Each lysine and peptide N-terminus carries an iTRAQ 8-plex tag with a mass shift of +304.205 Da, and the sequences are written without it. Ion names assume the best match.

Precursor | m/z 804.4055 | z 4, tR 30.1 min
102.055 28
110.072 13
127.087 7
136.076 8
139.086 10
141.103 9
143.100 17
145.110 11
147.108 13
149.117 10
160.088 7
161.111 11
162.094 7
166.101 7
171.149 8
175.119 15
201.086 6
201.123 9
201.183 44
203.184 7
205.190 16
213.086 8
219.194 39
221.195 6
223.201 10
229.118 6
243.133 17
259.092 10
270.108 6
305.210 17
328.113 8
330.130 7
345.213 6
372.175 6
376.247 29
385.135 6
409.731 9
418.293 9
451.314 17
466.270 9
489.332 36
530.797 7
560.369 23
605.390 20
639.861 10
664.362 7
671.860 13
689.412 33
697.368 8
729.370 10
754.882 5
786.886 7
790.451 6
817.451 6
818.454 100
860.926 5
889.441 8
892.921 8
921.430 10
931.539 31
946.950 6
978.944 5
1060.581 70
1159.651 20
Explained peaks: 102.055 E immonium | 201.086 AE internal | 201.123 EV-CO internal | 213.086 PD internal | 229.118 EV internal | 243.133 EI internal | 259.092 EE internal | 270.108 DGP internal | 305.210 tag ion | 328.113 PDD internal | 330.130 AEE internal | 372.175 EEI internal | 376.247 b1 | 385.135 DGPD internal | 451.314 y1 | 489.332 b2 | 560.369 b3 | 605.390 y3 | 639.861 y9-CH4SO++ | 671.860 y9++ | 689.412 b4 | 697.368 y10-CH4SO++ | 729.370 y10++ | 754.882 y11-CH4SO++ | 786.886 y11++ | 818.454 b5 | 860.926 y13-CH4SO++ | 892.921 y13++ | 921.430 y14++ | 931.539 b6 | 946.950 y15-CH4SO++ | 978.944 y15++ | 1060.581 b7 | 1159.651 b8
Matches: {"AIAEEIEVVDGPDDN[+0.9840]GEM[+15.9949]FTRPGK": "firm"}
Modifications: deamidation on N15 and oxidation on M18
Monoisotopic mass: 3213.5961 Da
Precursor error: -1.0 ppm
Share of listed intensity explained: 64%
Cleavages seen: 16 of 23
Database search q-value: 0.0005
Species: Acanthochromis polyacanthus
Precursor neutral mass: 3213.593 Da

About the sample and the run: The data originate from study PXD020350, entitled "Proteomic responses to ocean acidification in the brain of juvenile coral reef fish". This one is from Acanthochromis polyacanthus. Experimental condition: material: whole brain; time: juvenile, 5 weeks old; extract: protein, tryptic peptides, SCX fractionated; mixed channels: control and elevated CO2 (short-term, long-term, inter-generational) for sensitive and tolerant parental phenotypes. Protein digestion was performed with trypsin. The data come from Q Exactive HF.